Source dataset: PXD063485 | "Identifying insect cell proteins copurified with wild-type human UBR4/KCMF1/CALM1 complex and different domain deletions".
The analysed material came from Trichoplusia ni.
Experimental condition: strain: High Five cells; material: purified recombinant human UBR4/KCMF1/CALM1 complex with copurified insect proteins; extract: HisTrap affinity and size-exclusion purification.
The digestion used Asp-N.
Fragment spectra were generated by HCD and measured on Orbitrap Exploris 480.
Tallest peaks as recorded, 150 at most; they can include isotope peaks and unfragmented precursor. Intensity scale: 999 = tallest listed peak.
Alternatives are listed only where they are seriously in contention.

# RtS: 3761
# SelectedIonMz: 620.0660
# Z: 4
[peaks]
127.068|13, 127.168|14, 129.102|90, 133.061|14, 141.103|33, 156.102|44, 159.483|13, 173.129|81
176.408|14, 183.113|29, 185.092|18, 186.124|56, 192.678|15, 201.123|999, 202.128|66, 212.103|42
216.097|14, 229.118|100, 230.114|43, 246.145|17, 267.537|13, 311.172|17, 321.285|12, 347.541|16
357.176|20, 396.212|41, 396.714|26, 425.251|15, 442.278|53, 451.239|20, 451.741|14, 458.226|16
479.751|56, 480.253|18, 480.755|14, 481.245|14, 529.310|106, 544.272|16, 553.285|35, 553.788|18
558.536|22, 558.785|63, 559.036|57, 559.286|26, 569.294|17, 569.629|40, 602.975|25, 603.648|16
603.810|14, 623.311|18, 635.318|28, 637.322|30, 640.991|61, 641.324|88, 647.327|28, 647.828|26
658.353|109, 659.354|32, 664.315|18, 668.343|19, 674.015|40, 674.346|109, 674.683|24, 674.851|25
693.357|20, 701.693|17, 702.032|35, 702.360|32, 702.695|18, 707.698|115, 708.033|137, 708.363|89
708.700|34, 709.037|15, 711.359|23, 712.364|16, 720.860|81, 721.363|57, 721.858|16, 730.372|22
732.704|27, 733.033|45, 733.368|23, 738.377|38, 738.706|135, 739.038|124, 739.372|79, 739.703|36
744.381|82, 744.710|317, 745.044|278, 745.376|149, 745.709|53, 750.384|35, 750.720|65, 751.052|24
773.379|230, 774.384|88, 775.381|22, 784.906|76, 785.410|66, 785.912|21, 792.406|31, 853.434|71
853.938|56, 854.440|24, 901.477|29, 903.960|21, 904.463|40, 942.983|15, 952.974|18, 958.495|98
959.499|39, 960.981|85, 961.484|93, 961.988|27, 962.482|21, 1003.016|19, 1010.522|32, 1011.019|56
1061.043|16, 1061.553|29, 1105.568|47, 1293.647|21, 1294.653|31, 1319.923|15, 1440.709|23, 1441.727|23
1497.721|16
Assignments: 442.278 -> y4, 529.310 -> y5 +S, 658.353 -> y6 +E, 773.379 -> y7 +D, 901.477 -> y8 +K, 451.239 -> y8++, 958.495 -> y9 +G, 479.751 -> y9++, 1105.568 -> y10 +F, 553.285 -> y10++, 603.810 -> y11++ +T, 1293.647 -> y12 +S, 647.327 -> y12++, 1440.709 -> y13 +F, 720.860 -> y13++, 784.906 -> y14++ +K, 853.434 -> y15++ +H, 569.294 -> y15+++, 903.960 -> y16++ +T, 602.975 -> y16+++, 960.981 -> y17++ +N, 640.991 -> y17+++, 1010.522 -> y18++ +V, 674.015 -> y18+++, 1061.043 -> y19++ +T, 707.698 -> y19+++, 750.384 -> y20+++ +Q, 229.118 -> b2 +DI, 357.176 -> b3 +Q, 458.226 -> b4 +T, 425.251 -> y4-NH3, 641.324 -> y6-NH3, 201.123 -> a2, 185.092 -> internal SP, 186.124 -> internal GK, 212.103 -> internal QT-H2O, 216.097 -> internal NT, 230.114 -> internal QT, 202.128 -> a2 isotope, 451.741 -> y8++ isotope, 480.253 -> y9++ isotope, 480.755 -> y9++ 2nd isotope, 553.788 -> y10++ isotope, 647.828 -> y12++ isotope, 659.354 -> y6 isotope, 708.033 -> y19+++ isotope, 708.363 -> y19+++ 2nd isotope, 708.700 -> y19+++ 3rd isotope, 721.363 -> y13++ isotope, 750.720 -> y20+++ isotope, 751.052 -> y20+++ 2nd isotope, 774.384 -> y7 isotope, 775.381 -> y7 2nd isotope, 785.410 -> y14++ isotope, 785.912 -> y14++ 2nd isotope, 853.938 -> y15++ isotope, 854.440 -> y15++ 2nd isotope, 904.463 -> y16++ isotope, 959.499 -> y9 isotope, 961.484 -> y17++ isotope, 961.988 -> y17++ 2nd isotope, 962.482 -> y17++ 3rd isotope, 1011.019 -> y18++ isotope, 1061.553 -> y19++ isotope, 1294.653 -> y12 isotope
Candidate sequences:
1. DIQTVNTHKFSTFGKDESPLRG | 99%
Elemental formula: C108H169N31O36 | Calculated monoisotopic mass: 2476.2347 Da | Precursor error: +0.1 ppm | Source protein: Protein 4.1 homolog isoform X1 (LOC113494423, A0A7E5VJS5) | Residues: 2670-2691 | Organism: Trichoplusia ni | Measured neutral mass: 2476.235 Da | Stretches of unproven order: D1-I2, P19-G22